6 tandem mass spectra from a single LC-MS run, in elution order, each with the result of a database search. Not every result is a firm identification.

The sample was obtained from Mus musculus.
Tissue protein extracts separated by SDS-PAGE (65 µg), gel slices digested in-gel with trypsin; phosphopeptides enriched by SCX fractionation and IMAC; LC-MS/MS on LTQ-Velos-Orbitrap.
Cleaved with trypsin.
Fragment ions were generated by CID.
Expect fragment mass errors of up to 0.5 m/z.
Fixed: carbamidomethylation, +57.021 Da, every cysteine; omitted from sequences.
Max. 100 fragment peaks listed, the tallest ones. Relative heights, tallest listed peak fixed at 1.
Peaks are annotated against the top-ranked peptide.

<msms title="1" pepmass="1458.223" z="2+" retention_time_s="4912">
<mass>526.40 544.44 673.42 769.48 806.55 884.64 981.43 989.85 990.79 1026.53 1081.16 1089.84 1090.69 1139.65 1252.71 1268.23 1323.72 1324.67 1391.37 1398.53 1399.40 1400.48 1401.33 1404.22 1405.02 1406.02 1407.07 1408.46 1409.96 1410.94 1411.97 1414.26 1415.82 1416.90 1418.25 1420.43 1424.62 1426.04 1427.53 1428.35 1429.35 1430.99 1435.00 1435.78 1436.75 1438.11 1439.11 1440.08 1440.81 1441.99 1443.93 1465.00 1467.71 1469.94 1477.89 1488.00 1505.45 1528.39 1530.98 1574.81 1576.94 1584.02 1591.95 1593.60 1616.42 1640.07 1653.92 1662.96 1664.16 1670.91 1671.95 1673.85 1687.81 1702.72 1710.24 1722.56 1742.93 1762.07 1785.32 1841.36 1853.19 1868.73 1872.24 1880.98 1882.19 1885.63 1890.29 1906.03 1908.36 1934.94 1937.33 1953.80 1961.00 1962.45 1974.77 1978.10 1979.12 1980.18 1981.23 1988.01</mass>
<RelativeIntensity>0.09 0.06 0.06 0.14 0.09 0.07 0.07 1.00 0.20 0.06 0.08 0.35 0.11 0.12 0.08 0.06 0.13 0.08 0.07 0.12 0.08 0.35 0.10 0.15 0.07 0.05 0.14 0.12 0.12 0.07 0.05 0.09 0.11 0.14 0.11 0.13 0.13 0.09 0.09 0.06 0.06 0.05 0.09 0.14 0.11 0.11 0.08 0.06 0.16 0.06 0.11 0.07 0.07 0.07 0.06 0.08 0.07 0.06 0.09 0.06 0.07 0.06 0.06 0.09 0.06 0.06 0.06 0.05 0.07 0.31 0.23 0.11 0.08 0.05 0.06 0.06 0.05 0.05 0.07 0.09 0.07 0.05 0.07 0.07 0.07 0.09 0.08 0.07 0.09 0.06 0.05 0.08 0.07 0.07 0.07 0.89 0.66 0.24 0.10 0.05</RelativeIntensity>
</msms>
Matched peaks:
y4 526.40
y6 769.48
y9 1026.53
y10 1139.65
y11 1252.71
y15 1670.91
y17 1880.98
y18 1978.10
y18 2+ 989.85
y20 2+ 1089.84
y23 2+ 1268.23
y25 2+ 1400.48
b14 1591.95
b15 1662.96
y15-NH3 1653.92
y18-NH3 1961.00
y12 or b12-H2O 1323.72
y15 isotope 1671.95
y18 isotope 1979.12
Proposed sequence: DYTEIDSIPPLPLHALLAADQDTSYR selected as M+1 (confidence 99%)
Protein: DmX-like protein 2 (Dmxl2, Q8BPN8)
Residues: 1418-1443
Residues the ladder does not order: Y2-T3, E4-D6, S7-I8, P10-L11, P12-H14, A18-D20, Q21-D22, T23-R26

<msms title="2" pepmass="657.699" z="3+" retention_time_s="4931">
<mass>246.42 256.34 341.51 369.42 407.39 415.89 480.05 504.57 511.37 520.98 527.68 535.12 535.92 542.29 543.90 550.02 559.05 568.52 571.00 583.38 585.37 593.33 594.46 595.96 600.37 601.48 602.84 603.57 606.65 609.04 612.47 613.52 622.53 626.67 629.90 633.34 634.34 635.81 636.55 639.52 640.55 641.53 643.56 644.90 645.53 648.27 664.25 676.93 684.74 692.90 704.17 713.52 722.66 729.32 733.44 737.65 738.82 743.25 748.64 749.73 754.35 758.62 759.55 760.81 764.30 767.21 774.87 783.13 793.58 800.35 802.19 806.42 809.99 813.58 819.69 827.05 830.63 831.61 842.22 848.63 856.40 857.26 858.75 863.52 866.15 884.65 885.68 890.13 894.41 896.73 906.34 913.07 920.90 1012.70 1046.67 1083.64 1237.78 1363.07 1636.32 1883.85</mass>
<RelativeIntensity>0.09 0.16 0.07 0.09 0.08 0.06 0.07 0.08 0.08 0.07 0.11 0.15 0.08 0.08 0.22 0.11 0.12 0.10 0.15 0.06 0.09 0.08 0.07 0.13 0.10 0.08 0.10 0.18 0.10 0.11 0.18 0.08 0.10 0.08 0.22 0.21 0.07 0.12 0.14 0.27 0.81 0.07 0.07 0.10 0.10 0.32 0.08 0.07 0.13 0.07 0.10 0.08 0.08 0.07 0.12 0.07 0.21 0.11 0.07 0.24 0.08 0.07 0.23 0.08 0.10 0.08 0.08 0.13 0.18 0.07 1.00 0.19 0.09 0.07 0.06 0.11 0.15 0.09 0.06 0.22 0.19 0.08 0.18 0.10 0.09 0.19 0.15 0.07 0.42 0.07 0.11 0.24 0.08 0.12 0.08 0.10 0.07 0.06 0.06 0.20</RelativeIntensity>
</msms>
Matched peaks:
y3 407.39
y6 749.73
y7 848.63
y12 2+ 704.17
y14 2+ 802.19
y15 2+ 858.75
y16 2+ 894.41
b3 256.34
b4 369.42
b8 793.58
b15 2+ 783.13
b17 2+ 913.07
y7-H2O 830.63
y9-NH3 1046.67
y7-H2O isotope 831.61
Proposed sequence: AIAIPVDLDSQVN[Deamidated]NLFLK (confidence 60%) / AIAIPVDLDSQVNN[Deamidated]LFLK (confidence 30%)
Too few site-determining ions to place the modification firmly.
Protein: Inositol 1,4,5-trisphosphate-gated calcium channel ITPR1 (Itpr1, P11881)
Residues: 1547-1564

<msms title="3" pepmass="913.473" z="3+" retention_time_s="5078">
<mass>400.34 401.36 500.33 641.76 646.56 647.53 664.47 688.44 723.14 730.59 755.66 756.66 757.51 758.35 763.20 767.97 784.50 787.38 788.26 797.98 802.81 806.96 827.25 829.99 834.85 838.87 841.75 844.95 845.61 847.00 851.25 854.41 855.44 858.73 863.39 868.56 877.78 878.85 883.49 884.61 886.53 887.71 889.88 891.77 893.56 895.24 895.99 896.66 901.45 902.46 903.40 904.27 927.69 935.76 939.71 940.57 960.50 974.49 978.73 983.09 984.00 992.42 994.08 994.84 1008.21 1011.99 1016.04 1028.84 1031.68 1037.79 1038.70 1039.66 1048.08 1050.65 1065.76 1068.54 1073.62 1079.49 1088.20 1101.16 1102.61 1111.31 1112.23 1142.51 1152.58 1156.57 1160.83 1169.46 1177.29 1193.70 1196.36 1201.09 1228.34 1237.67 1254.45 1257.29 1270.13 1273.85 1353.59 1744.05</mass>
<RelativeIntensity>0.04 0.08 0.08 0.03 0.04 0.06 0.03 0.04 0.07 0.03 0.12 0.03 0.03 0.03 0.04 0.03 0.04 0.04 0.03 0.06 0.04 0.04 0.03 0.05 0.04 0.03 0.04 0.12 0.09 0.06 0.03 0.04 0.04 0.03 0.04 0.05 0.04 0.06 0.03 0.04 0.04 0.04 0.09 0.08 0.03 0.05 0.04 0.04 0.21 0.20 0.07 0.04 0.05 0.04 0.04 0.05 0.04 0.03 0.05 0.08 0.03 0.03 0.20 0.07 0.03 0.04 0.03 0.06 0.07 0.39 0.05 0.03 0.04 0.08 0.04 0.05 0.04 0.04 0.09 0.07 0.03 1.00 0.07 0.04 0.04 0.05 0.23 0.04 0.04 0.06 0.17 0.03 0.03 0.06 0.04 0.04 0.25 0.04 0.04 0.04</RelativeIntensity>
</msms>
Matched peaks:
y6 755.66
y7 868.56
y8 1031.68
y11 2+ 723.14
y13 2+ 844.95
y14 2+ 901.45
y17 2+ 1037.79
y18 2+ 1111.31
y20 2+ 1196.36
y21 2+ 1270.13
b6 664.47
b10 1050.65
b5-NH3 500.33
y6 isotope 756.66
Proposed sequence: QAFAVFSGELDQ[Deamidated]YHLYLPLIQER (confidence 90%)
Protein: Protein DOP1B (Dop1b, Q3UHQ6)
Residues: 2031-2053
Residues the ladder does not order: Q1-A2, A4-V5, S7-E9, D11-Q12, Y13-L15, P18-R23

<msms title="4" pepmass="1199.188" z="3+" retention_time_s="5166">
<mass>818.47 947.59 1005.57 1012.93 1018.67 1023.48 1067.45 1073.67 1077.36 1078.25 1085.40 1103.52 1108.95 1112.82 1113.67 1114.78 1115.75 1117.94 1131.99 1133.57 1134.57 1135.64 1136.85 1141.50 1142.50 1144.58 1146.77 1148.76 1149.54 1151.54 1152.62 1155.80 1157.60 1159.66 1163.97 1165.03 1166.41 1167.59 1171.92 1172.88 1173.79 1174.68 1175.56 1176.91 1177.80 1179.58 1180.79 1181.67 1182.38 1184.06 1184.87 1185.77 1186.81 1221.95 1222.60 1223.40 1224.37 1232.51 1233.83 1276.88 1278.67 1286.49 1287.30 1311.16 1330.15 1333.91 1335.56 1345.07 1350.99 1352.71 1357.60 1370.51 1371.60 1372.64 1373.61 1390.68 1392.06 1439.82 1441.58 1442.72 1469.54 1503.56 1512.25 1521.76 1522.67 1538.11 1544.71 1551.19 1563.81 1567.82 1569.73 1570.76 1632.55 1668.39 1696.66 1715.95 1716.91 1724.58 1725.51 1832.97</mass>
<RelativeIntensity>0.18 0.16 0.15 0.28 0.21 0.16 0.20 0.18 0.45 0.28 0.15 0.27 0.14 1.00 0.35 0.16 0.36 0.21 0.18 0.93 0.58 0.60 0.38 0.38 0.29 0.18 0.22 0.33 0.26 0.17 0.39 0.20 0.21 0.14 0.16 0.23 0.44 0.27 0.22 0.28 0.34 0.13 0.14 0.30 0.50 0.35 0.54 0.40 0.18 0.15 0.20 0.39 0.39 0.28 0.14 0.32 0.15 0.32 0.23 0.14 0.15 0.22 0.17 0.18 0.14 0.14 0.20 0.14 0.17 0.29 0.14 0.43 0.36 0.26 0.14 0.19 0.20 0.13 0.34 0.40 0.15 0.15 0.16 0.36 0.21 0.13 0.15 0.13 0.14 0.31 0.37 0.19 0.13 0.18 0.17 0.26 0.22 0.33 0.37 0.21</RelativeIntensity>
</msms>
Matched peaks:
y7 818.47
y8 947.59
y9 1018.67
y10 1133.57
y11 1232.51
y13 1390.68
y19 2+ 1012.93
y20 2+ 1077.36
y21 2+ 1112.82
b10 1023.48
b12 1223.40
b13 1370.51
b14 1441.58
b15 1569.73
b30 2+ 1567.82
b33 2+ 1724.58
y15-H2O 1544.71
y10 isotope 1134.57
b12 isotope 1224.37
b13 isotope 1371.60
b15 isotope 1570.76
Proposed sequence: GAGCSGEQFEEAFAQFDAEGDGTVDAENMLEALK selected as M+2 (confidence 65%) / GAGCSGEQFEEAFAQ[Deamidated]FDAEGDGTVDAENMLEALK selected as M+1 (confidence 20%)
Deamidation and a 13C precursor both add about 1 Da.
Protein: Zinc finger ZZ-type and EF-hand domain-containing protein 1 (Zzef1, Q5SSH7)
Residues: 108-141

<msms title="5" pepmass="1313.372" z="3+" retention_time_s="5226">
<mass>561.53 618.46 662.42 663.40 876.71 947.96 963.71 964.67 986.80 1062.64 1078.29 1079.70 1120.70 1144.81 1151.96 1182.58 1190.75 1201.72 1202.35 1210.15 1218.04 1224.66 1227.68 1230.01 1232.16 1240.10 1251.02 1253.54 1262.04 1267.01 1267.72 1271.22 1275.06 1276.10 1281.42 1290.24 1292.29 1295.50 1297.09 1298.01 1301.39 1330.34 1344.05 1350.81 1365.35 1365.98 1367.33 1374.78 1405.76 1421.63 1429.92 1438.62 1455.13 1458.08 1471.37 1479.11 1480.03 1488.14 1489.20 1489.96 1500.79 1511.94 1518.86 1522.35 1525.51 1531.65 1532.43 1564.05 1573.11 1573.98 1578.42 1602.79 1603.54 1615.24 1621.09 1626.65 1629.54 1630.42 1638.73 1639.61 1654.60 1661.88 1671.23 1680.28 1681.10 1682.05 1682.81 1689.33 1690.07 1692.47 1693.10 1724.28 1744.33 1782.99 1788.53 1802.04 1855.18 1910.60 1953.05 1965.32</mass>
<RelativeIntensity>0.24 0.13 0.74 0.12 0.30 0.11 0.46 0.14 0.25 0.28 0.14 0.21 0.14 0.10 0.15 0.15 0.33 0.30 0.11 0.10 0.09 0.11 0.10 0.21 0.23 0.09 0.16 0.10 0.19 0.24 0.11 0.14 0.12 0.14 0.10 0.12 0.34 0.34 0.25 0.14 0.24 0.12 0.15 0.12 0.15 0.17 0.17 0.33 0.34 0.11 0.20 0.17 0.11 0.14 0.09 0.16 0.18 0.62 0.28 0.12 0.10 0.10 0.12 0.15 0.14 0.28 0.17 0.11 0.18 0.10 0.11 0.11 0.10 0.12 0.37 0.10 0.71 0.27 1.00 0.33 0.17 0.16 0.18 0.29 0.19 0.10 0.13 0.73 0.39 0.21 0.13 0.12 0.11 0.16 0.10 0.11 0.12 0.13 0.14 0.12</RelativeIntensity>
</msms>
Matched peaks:
y6 662.42
y8 876.71
y9 963.71
y10 1062.64
y11 1190.75
y14 1405.76
y15 1518.86
y17 1782.99
y32 2+ 1692.47
b18 2+ 986.80
b26 2+ 1374.78
b28 2+ 1488.14
b31 2+ 1638.73
b32 2+ 1689.33
b34 2+ 1788.53
b14-NH3 1511.94
b22-H2O 2+ 1201.72
b25-H2O 2+ 1330.34
b26-H2O 2+ 1365.98
b27-H2O 2+ 1429.92
y6 isotope 663.40
y9 isotope 964.67
Proposed sequence: NEPVDRPPVLLIANSQN[Deamidated]ILATYLSGAQVSTITPTSTR (confidence 30%) / NEPVDRPPVLLIAN[Deamidated]SQNILATYLSGAQVSTITPTSTR (confidence 30%) / NEPVDRPPVLLIANSQ[Deamidated]NILATYLSGAQVSTITPTSTR (confidence 15%) / N[Deamidated]EPVDRPPVLLIANSQNILATYLSGAQVSTITPTSTR (confidence 5%)
Too few site-determining ions to place the modification firmly.
Protein: Prolow-density lipoprotein receptor-related protein 1 (Lrp1, Q91ZX7)
Residues: 193-229

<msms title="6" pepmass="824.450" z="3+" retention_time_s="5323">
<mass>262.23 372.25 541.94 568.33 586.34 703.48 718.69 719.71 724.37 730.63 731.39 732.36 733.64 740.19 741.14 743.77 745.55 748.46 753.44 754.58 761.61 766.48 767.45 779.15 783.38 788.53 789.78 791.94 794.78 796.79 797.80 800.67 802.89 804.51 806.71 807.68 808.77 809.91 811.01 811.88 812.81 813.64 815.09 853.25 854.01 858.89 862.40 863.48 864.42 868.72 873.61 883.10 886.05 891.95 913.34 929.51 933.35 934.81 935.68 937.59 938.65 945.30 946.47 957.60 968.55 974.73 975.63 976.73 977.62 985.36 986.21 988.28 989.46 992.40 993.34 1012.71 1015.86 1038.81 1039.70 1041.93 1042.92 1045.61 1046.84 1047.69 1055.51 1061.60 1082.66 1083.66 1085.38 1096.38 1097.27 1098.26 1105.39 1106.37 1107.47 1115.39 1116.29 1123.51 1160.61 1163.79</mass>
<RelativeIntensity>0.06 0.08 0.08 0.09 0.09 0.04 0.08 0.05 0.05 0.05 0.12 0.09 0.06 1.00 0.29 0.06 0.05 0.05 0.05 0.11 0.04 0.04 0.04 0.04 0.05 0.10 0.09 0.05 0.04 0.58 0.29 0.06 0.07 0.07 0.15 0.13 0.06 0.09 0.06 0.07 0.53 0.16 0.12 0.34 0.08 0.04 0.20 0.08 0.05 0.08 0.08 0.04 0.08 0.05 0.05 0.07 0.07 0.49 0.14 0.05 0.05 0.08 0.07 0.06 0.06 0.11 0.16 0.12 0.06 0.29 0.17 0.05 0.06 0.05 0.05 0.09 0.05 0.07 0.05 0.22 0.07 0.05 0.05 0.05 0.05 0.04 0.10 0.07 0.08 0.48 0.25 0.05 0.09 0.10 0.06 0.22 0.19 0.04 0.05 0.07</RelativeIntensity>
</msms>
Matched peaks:
y2 262.23
y12 2+ 740.19
y13 2+ 796.79
y14 2+ 853.25
y15 2+ 934.81
y16 2+ 985.36
y17 2+ 1041.93
y18 2+ 1115.39
b6 766.48
b18 2+ 1105.39
b3-NH3 372.25
b5-NH3 586.34
b7-NH3 862.40
b12-H2O 2+ 754.58
b7-NH3 isotope 863.48
Proposed sequence: QIM[Oxidation]LTYLLPWLHN[Deamidated]IELVDSR (confidence 55%) / QIM[Oxidation]LTYLLPWLHNIELVDSR selected as M+1 (confidence 35%)
Deamidation and a 13C precursor both add about 1 Da.
Protein: Protein furry homolog (Fry, E9Q8I9)
Residues: 1354-1373